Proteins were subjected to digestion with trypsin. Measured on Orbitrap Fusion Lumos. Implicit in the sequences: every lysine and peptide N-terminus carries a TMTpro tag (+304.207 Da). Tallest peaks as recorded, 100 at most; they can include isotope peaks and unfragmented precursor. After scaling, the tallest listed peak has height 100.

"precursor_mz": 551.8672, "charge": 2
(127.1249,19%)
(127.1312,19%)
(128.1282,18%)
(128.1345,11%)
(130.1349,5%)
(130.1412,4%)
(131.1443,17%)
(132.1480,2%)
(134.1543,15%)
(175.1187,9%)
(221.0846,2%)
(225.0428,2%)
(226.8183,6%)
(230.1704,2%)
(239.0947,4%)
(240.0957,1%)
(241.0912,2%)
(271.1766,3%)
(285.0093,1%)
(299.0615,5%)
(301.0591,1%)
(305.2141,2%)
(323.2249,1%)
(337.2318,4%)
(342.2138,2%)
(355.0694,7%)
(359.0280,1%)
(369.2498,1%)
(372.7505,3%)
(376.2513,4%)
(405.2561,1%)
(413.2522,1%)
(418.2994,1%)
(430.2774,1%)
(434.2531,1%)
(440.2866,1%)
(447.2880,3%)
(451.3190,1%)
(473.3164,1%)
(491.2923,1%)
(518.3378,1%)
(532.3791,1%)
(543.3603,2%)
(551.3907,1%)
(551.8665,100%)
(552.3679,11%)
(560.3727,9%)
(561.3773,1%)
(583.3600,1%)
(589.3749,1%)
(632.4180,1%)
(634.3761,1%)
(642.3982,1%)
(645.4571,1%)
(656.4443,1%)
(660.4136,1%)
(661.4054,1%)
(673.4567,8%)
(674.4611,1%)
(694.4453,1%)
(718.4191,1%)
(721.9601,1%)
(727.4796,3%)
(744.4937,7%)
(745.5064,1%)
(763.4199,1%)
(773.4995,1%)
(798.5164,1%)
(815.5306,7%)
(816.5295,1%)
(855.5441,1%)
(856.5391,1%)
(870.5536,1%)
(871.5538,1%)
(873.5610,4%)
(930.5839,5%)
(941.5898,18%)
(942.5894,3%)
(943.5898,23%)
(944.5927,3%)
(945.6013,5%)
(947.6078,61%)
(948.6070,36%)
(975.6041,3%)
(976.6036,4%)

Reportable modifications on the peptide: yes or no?
None.

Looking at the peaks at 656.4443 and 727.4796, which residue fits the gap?
That is a gap of 71.0353, so it matches alanine (A) (residue mass 71.0371).

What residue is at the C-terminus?
That is arginine (R).

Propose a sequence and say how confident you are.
{"AALLAALR": "99%"}

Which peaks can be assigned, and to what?
127.12: reporter ion
127.13: reporter ion
128.13: reporter ion
128.13: reporter ion
130.13: reporter ion
130.14: reporter ion
131.14: reporter ion
132.15: reporter ion
134.15: reporter ion
175.12: y1+
271.18: y2-NH3+
305.21: whole tag
342.21: y3-NH3+
369.25: int ALLA
376.25: b1+
413.25: y4-NH3+
430.28: y4+
447.29: b2+
532.38: a3+
543.36: y5+
551.87: parent++
552.37: parent++ isotope
560.37: b3+
561.38: b3+ isotope
645.46: a4+
656.44: y6+
673.46: b4+
674.46: b4+ isotope
727.48: y7+
744.49: b5+
815.53: b6+
816.53: b6+ isotope